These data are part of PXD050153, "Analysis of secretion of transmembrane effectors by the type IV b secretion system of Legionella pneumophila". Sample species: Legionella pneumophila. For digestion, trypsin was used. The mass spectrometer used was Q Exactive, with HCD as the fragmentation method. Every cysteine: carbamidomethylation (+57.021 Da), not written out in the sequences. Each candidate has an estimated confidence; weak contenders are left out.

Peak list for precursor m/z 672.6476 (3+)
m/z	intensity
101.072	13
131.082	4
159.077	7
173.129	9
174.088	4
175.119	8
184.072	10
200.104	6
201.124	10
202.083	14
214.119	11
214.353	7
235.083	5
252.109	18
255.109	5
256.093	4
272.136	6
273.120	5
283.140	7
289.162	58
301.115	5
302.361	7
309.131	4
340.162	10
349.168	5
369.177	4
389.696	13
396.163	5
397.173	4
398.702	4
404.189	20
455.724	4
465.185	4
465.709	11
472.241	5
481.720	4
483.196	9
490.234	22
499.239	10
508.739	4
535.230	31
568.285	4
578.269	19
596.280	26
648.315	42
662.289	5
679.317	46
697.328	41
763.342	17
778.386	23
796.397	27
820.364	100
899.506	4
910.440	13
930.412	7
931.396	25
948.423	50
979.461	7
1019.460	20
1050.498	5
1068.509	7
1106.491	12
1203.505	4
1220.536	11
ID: NHGSSITVNSAQGDLMDNR 0.98
Modified residues: none
Chemical formula: C79H130N28O32S
Theoretical neutral mass: 2014.9127 Da
Error: +4.1 ppm
Matched intensity: 94%
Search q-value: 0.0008
Protein's organism: Legionella pneumophila
Measured neutral mass: 2014.921 Da
Order not fixed by the main ion series: N1-H2
What each peak is: 101.072 = imm. Q; 131.082 = int SA-CO; 159.077 = int SA; 173.129 = int SI-CO; 174.088 = int NS-CO; 175.119 = y1; 184.072 = int NS-H2O; 200.104 = int AQ; 201.124 = int SI; 202.083 = int NS; 214.119 = int VN; 235.083 = b2-NH3; 252.109 = b2; 255.109 = int NSA-H2O; 272.136 = y2-NH3; 273.120 = int NSA; 289.162 = y2; 301.115 = int QGD; 309.131 = b3; 340.162 = b7-H2O²⁺; 349.168 = b7²⁺; 389.696 = b8-H2O²⁺; 396.163 = b4; 398.702 = b8²⁺; 404.189 = y3; 455.724 = b9²⁺; 465.185 = b5-H2O; 465.709 = y8-H2O²⁺; 483.196 = b5; 490.234 = b10-H2O²⁺; 499.239 = b10²⁺; 535.230 = y4; 568.285 = a6; 578.269 = b6-H2O; 596.280 = b6; 648.315 = y5; 679.317 = b7-H2O; 697.328 = b7; 763.342 = y6; 778.386 = b8-H2O; 796.397 = b8; 820.364 = y7; 910.440 = b9; 930.412 = y8-H2O; 931.396 = y8-NH3; 948.423 = y8; 979.461 = b10-H2O; 1019.460 = y9; 1050.498 = b11-H2O; 1068.509 = b11; 1106.491 = y10; 1203.505 = y11-NH3; 1220.536 = y11